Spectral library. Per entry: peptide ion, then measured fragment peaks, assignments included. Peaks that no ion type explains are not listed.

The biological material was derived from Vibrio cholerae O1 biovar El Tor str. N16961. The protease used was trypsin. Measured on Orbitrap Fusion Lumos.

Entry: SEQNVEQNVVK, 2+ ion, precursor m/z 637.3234
101.070	39	Imm-Q
129.102	48	y1-H2O
147.113	52	y1
189.087	64	a2
217.082	60	b2
243.108	27	internal QN
246.182	30	y2
345.141	16	b3
459.181	22	b4
459.291	20	y4
471.221	20	internal EQNV
520.279	37	y9-H2O(2+)
587.347	31	y5
628.321	22	precursor-H2O(2+)
628.814	18	precursor-NH3(2+)
716.394	100	y6
815.460	59	y7
929.511	89	y8
1040.544	25	y9-NH3
1057.563	38	y9
Posterior probability: 99%

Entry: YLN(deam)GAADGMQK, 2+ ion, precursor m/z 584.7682
101.071	11	Imm-Q
129.103	26	y1-H2O
130.086	9	y1-NH3
136.076	100	Imm-Y
147.113	19	y1
249.160	97	a2
258.146	15	y2-NH3
275.172	9	y2
277.155	19	b2
463.234	23	y4
578.263	9	y5
649.295	20	y6
777.358	29	y8
892.384	94	y9
1005.458	16	y10
Posterior probability: 99%